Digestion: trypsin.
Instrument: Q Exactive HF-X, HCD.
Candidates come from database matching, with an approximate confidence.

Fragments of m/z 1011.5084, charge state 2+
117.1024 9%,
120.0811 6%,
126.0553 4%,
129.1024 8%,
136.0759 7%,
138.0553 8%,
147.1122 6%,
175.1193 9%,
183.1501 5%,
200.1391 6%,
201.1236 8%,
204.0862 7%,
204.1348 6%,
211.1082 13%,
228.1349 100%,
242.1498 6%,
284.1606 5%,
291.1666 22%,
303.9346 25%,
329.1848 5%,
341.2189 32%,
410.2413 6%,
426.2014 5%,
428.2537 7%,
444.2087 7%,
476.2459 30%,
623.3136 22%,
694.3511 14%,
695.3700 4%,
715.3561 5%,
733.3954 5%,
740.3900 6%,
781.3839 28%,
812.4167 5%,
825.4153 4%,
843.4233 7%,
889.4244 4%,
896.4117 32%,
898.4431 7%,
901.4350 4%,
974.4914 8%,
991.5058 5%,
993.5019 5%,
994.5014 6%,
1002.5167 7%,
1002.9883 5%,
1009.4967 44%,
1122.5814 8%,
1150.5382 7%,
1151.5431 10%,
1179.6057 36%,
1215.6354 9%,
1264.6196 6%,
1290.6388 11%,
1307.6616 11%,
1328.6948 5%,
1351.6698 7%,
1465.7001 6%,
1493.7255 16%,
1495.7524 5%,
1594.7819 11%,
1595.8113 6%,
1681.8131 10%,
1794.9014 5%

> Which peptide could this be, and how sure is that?
VQLSTGEQGIIDSAFGQSGK (very strong)

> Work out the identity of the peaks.
F immonium = 120.0811, y1-H2O = 129.1024, y1 = 147.1122, a2 = 200.1391, internal-LS = 201.1236, y2 = 204.1348, b2-NH3 = 211.1082, b2 = 228.1349, internal-QL = 242.1498, y3 = 291.1666, internal-QLS = 329.1848, b3 = 341.2189, b4-H2O = 410.2413, b4 = 428.2537, y5 = 476.2459, y6 = 623.3136, y7 = 694.3511, b7 = 715.3561, y8 = 781.3839, b8-H2O = 825.4153, b8 = 843.4233, y18-NH3++ = 889.4244, y9 = 896.4117, precursor-H2O++ = 1002.5167, precursor-NH3++ = 1002.9883, y10 = 1009.4967, y11 = 1122.5814, y12 = 1179.6057, y13-NH3 = 1290.6388, y13 = 1307.6616, y15 = 1493.7255, y16 = 1594.7819, y17 = 1681.8131, y18 = 1794.9014

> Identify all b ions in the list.
b2, b3, b4, b7 and b8.

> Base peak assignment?
The peak at m/z 228.1349 is b2: the first 2 residues (VQ), charge 1+.

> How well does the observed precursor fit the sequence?
The error is -2.1 ppm, given a calculated m/z of 1011.5106.

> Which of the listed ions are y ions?
y1, y2, y3, y5, y6, y7, y8, y9, y10, y11, y12, y13, y15, y16, y17 and y18.